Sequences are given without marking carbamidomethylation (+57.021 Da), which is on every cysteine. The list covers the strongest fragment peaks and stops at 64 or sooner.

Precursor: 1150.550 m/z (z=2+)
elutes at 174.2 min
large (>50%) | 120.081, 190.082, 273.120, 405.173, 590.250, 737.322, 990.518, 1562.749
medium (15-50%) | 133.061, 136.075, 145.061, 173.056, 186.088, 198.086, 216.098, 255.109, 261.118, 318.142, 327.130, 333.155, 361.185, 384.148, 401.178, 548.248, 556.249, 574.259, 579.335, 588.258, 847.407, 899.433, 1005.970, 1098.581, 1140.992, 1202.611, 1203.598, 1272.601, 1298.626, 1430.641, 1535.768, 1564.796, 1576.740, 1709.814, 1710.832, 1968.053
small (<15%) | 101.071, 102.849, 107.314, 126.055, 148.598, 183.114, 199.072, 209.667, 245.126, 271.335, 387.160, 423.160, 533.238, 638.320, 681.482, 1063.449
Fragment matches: 405.173 (y5); 990.518 (b9); 120.081 (F immonium); 1562.749 (b14); 737.322 (y8); 190.082 (y2); 590.250 (y7); 273.120 (int(GQS)); 318.142 (y4); 1710.832 (b15 iso1); 1709.814 (b15); 173.056 (y2-NH3); 361.185 (int(NFV)); 216.098 (int(QS)); 327.130 (int(PDN)); 333.155 (int(FGQ)); 574.259 (b6); 1202.611 (b11); 145.061 (b2); 1298.626 (b12-H2O); 261.118 (y3); 556.249 (b6-H2O); 133.061 (y1); 255.109 (int(GQS-H2O)); 198.086 (int(QS-H2O)); 186.088 (int(GQ)); 533.238 (y6); 387.160 (y5-H2O); 245.126 (int(PF)); 101.071 (Q immonium)
Shortlist:
1. SGPFGQIFRPDNFVFGQSGAGN with an M+1 precursor (prob. 55%)
2. SGPFGQIFRPDN[Deamidated]FVFGQSGAGN (prob. 30%)
Observed mass: 2299.085 Da (M+1 peak)

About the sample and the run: The sample originates from Homo sapiens. The sample: material: formalin-fixed paraffin-embedded tumor tissue; clinical group: diffuse large B-cell lymphoma; mixed: patient tumor and super-SILAC cell line standard; extract: tryptic peptides, strong anion exchange fractionation. Acquired with HCD fragmentation.